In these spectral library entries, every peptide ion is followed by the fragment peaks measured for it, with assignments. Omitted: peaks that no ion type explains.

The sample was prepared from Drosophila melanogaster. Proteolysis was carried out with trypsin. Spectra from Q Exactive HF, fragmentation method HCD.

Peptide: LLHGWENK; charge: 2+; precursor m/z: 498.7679
```
[84.082, 35] K-NH3 immonium
[86.097, 100] L/I immonium
[110.072, 75] H immonium
[129.103, 67] y1-H2O
[130.087, 14] y1-NH3
[147.113, 35] y1
[195.088, 11] HG internal
[199.181, 50] a2
[227.174, 11] b2
[251.151, 11] LH internal
[261.157, 37] y2
[364.234, 24] b3
[381.166, 16] HGW internal
[385.683, 76] y6^2+
[390.205, 10] y3
[421.258, 9] b4
[442.229, 10] y7^2+
[510.213, 18] HGWE internal
[576.279, 10] y4
[607.337, 11] b5
[633.301, 70] y5
[736.378, 14] b6
[770.358, 45] y6
```
Assignment confidence: firm

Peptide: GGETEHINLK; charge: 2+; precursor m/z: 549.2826
```
[84.045, 20] E-H2O immonium
[84.081, 57] K-NH3 immonium
[86.097, 46] L/I immonium
[102.056, 80] E immonium
[110.071, 24] H immonium
[115.050, 56] b2
[129.102, 74] y1-H2O
[130.086, 61] y1-NH3
[147.113, 94] y1
[187.072, 24] GE internal
[244.093, 37] b3
[374.240, 86] y3
[427.738, 41] y7^2+
[483.253, 23] y8-H2O^2+
[487.327, 60] y4
[520.774, 20] y9^2+
[583.251, 33] a6
[611.245, 39] b6
[624.384, 100] y5
[724.329, 35] b7
[753.424, 47] y6
[838.367, 56] b8
[854.472, 62] y7
[951.451, 22] b9
```
Assignment confidence: firm

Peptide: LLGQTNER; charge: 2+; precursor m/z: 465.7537
```
[84.045, 11] E-H2O immonium
[86.097, 100] L/I immonium
[101.072, 12] Q immonium
[175.119, 14] y1
[199.181, 40] a2
[227.177, 12] b2
[519.250, 10] y4
[704.334, 69] y6
[817.413, 11] y7
```
Assignment confidence: good